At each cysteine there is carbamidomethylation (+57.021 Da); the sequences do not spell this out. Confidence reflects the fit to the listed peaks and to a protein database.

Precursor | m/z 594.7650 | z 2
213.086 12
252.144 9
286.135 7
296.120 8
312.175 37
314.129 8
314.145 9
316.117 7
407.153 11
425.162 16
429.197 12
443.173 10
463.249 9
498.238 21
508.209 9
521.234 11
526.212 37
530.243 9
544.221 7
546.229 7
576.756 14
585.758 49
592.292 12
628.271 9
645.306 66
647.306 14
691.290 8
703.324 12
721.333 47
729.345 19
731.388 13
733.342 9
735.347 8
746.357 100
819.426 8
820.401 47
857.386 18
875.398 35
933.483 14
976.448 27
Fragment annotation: 312.175 (y2); 498.238 (y4); 645.306 (y5); 746.357 (y6); 875.398 (y7); 976.448 (y8); 213.086 (b2); 314.129 (b3); 443.173 (b4); 544.221 (b5); 691.290 (b6); 628.271 (y5-NH3); 857.386 (y7-H2O); 429.197 (y7-H2O 2+); 296.120 (b3-H2O); 425.162 (b4-H2O); 526.212 (b5-H2O); 286.135 (a3); 585.758 (precursor-H2O 2+)
Top hit: (+26)-EGTETFADHR, probability 45%

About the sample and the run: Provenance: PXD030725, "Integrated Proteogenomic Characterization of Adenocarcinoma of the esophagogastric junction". Source organism: Homo sapiens. Sample conditions: material: esophagogastric junction tissue. Enzyme: trypsin. Measurements were performed with autoflex as the instrument.